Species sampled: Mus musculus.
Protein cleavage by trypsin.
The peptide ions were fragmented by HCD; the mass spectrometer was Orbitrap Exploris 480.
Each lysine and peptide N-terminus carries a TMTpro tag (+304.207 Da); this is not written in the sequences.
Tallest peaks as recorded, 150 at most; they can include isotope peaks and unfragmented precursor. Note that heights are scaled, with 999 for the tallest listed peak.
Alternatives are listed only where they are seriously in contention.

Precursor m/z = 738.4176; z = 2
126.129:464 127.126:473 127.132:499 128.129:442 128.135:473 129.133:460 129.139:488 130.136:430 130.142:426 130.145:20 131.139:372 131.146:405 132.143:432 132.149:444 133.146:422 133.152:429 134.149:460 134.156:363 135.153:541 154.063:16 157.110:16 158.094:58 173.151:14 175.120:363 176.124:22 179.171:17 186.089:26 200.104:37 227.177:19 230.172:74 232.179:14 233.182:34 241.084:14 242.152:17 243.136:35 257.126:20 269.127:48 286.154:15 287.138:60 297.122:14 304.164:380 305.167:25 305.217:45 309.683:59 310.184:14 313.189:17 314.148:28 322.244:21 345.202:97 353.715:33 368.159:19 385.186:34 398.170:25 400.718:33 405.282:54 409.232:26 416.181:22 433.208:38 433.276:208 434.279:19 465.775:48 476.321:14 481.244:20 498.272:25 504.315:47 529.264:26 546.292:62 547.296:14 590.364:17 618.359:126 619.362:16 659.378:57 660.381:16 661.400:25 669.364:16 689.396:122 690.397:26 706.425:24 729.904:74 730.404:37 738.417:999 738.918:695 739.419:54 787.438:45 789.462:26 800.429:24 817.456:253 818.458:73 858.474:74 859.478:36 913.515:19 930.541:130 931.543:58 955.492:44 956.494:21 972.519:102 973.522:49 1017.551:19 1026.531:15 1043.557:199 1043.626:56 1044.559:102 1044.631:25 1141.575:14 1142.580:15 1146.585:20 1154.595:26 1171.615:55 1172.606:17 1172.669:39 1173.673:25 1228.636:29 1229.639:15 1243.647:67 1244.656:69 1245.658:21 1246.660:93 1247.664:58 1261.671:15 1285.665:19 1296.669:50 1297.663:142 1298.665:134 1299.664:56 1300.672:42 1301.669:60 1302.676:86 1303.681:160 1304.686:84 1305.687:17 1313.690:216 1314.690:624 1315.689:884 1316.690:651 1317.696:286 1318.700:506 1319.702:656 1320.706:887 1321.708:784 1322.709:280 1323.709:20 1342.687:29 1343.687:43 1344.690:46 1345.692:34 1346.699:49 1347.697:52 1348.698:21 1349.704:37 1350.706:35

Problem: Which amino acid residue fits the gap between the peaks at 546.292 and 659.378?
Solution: Gap of 113.086 observed, consistent with residue mass 113.084 for leucine or isoleucine (L/I).

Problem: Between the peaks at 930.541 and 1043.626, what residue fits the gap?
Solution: Spacing 113.085 -> leucine or isoleucine (L/I), residue mass 113.084.

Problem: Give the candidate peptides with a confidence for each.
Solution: QANAQLLEER (confidence 0.99)

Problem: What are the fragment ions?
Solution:
parent(2+)	738.417
parent(2+) M+1	738.918
reporter	135.153
reporter	127.132
reporter	129.139
reporter	127.126
reporter	128.135
reporter	126.129
reporter	134.149
reporter	129.133
reporter	132.149
reporter	128.129
reporter	132.143
reporter	130.136
reporter	133.152
reporter	130.142
reporter	133.146
reporter	131.146
y2	304.164
reporter	131.139
reporter	134.156
y1	175.120
b5	817.456
b1	433.276
y9	1043.557
b6	930.541
b3	618.359
b4	689.396
y9 M+1	1044.559
y8	972.519
parent-NH3(2+)	729.904
y7	858.474
b5 M+1	818.458
y4	546.292
y2-NH3	287.138
y1-NH3	158.094
b6 M+1	931.543
y5	659.378
b7	1043.626
parent(2+) M+2	739.419
a1	405.282
y8 M+1	973.522
b2	504.315
cleaved tag	305.217
y6	787.438
y8-NH3	955.492
b8	1172.669
y3	433.208
parent-NH3(2+) M+1	730.404
y7 M+1	859.478
internal ANAQ	385.186
internal NAQ	314.148
b4 M+1	690.397
y4-NH3	529.264
a5	789.462
b7 M+1	1044.631
b8 M+1	1173.673
a4	661.400
y2 M+1	305.167
b5-NH3	800.429
y1 M+1	176.124
y3-NH3	416.181
y8-NH3 M+1	956.494
internal ANA	257.126
reporter	130.145
b6-NH3	913.515
b1 M+1	434.279
internal AQL	313.189
a3	590.364
b3 M+1	619.362
y5 M+1	660.381
y1-H2O	157.110
y2-H2O	286.154
y9-NH3	1026.531
a2	476.321
y4 M+1	547.296

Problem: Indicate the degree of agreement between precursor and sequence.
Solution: By calculation the m/z is 738.4105, which means an error of +9.6 ppm.

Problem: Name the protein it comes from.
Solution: Mitotic spindle assembly checkpoint protein MAD1 (Mad1l1, Q9WTX8), residues 375 to 384.